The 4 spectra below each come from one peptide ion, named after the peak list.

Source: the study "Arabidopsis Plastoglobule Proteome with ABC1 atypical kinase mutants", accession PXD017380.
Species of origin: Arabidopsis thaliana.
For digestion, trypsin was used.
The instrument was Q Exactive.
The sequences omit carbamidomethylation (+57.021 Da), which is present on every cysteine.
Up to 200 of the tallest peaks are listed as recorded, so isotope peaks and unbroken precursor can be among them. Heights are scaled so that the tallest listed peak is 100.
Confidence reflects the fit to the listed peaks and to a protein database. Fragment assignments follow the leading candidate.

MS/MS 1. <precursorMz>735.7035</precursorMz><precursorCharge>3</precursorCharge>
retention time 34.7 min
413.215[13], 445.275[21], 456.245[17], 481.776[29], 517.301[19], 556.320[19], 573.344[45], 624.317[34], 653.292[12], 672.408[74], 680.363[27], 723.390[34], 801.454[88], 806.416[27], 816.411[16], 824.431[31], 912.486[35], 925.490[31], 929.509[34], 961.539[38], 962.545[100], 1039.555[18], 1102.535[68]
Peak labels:
  445.275 y4
  573.344 y5 +Q
  672.408 y6 +V
  801.454 y7 +E
  929.509 y8 +Q
  624.317 b6
  723.390 b7 +V
  824.431 b8 +T
  1102.535 b10 +YD
  556.320 y5-NH3
  912.486 y8-NH3
  456.245 y8-H2O(2+)
  806.416 b8-H2O
  413.215 internal VQNA
First choice: SKGFGFVTYDSSQEVQNAIK (confidence 0.90)
Elemental formula: C98H149N25O33 | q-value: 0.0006

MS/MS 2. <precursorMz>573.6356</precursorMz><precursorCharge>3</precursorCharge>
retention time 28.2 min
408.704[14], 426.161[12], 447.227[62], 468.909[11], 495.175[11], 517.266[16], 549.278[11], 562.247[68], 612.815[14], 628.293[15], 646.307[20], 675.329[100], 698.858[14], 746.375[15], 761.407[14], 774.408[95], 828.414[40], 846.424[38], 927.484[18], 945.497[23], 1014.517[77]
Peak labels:
  447.227 y5
  562.247 y6 +D
  675.329 y7 +L
  774.408 y8 +V
  846.424 b8
  945.497 b9 +V
  828.414 b8-H2O
  927.484 b9-H2O
First choice: VTVSKDDTVVLDGAGDK (confidence 0.90)
Elemental formula: C72H123N19O29 | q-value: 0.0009

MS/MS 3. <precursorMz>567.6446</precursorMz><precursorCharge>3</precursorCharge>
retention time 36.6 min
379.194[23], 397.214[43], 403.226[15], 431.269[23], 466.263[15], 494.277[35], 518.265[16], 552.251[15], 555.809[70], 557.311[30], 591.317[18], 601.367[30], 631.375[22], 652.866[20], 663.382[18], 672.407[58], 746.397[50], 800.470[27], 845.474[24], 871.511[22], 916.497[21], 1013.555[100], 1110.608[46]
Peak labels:
  631.375 y5
  746.397 y6 +D
  845.474 y7 +V
  916.497 y8 +A
  1013.555 y9 +P
  1110.608 y10 +P
  555.809 y10(2+)
  652.866 y12(2+) +PP
  397.214 b4
  591.317 b6 +PP
  379.194 b4-H2O
  557.311 internal PPPPPA
First choice: EGLPPPPPAVDLELEK (confidence 0.90)
Elemental formula: C78H125N17O25 | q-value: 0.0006
Probable second peptide in the scan: DFAQAIDVVR/2 at m/z 567.30, with y5 601.367, y6 672.407, y7 800.470, y8 871.511

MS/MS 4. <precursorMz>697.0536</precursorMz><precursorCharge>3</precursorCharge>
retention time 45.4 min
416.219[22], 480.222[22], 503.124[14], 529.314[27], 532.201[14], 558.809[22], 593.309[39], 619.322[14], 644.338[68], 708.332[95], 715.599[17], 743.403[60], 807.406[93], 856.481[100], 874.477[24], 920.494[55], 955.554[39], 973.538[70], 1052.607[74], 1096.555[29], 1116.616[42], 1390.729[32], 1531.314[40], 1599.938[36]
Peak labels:
  480.222 y4
  593.309 y5 +L
  708.332 y6 +D
  807.406 y7 +V
  920.494 y8 +L
  1116.616 y10 +PV
  558.809 y10(2+)
  874.477 b8
  973.538 b9 +V
  529.314 y5-CH4SO
  644.338 y6-CH4SO
  743.403 y7-CH4SO
  955.554 y9-CH4SO
  1052.607 y10-CH4SO
First choice: VILQDFTGVPVLVDLASM[+15.9949]R (confidence 0.90)
Elemental formula: C94H157N23O28S | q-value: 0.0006